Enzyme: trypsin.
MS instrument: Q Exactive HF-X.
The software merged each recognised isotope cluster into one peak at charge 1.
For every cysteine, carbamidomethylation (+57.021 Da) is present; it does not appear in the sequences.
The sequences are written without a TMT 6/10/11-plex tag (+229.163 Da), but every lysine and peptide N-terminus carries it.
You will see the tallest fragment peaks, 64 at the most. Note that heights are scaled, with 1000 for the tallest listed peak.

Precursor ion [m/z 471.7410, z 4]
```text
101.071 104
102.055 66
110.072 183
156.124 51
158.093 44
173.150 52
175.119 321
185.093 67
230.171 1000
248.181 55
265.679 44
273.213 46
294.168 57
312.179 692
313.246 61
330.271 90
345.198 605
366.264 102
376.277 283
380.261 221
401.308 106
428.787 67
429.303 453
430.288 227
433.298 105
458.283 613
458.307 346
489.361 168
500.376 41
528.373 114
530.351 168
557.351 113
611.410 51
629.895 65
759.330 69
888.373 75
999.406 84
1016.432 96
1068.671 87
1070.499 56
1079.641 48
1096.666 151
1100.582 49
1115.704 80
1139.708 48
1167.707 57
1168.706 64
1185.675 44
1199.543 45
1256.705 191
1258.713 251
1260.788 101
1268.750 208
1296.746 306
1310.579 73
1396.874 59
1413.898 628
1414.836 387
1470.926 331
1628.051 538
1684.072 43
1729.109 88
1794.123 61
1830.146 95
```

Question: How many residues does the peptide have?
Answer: Number of residues: 13.

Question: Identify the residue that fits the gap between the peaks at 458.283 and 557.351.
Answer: Gap 99.068: valine (V), residue mass 99.068.

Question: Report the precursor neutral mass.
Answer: The value is 1882.935 Da, the product of (m/z − 1.00728) and 4.

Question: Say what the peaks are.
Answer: {"imm(Q)": 101.07, "imm(E)": 102.06, "imm(H)": 110.07, "y1-NH3": 158.09, "y1": 175.12, "tag ion": 230.17, "y2-H2O": 294.17, "y2": 312.18, "b1": 345.20, "a2": 430.29, "b2": 458.28, "b3": 557.35, "y8": 1070.50, "y9": 1199.54, "y10-NH3": 1310.58}

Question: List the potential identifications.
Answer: DIVQETQREEDHR
ID confidence: 99%
Other possibilities: n/a

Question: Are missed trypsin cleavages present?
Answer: The enzyme failed to cut after R8, giving a count of 1.

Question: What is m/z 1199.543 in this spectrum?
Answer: m/z 1199.543: y9, the last 9 residues (ETQREEDHR), charge 1+.

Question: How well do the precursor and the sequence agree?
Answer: Calculated m/z 471.7407 implies an error of +0.7 ppm.

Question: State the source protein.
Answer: Mitotic interactor and substrate of PLK1 (MISP, Q8IVT2), residues 354 to 366.